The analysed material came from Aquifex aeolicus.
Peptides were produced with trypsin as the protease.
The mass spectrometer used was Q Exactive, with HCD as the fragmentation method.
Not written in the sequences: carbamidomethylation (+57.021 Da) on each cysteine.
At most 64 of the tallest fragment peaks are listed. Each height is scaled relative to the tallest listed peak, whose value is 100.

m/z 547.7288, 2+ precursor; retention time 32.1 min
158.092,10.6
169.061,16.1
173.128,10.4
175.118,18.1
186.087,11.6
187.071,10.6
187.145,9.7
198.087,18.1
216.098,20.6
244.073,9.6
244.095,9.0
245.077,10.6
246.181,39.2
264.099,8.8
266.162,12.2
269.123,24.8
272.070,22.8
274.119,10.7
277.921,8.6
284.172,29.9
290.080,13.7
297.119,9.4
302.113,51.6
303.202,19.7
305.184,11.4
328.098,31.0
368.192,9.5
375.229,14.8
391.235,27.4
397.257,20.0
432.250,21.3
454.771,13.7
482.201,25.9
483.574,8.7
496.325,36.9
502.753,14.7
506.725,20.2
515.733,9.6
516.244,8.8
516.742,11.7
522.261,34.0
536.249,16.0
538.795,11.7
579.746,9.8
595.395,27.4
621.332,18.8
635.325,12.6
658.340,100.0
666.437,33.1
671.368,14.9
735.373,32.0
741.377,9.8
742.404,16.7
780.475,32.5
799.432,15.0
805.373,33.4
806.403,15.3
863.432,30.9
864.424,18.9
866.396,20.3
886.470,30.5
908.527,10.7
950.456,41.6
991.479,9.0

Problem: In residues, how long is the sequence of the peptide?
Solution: A total of 9 residues.

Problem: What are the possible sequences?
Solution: ECM[Oxidation]PEEGVK, probability 99%

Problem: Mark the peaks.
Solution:
246.181,y2
272.070,b2-18
290.080,b2
303.202,y3
658.340,y6
741.377,y7-64
805.373,y7

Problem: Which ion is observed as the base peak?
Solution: The ion y6 accounts for m/z 658.340: the last 6 residues (PEEGVK), charge 1+.

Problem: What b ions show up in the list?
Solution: b2.

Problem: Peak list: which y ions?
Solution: y2, y3, y6 and y7.

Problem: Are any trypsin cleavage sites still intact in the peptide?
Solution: None were missed.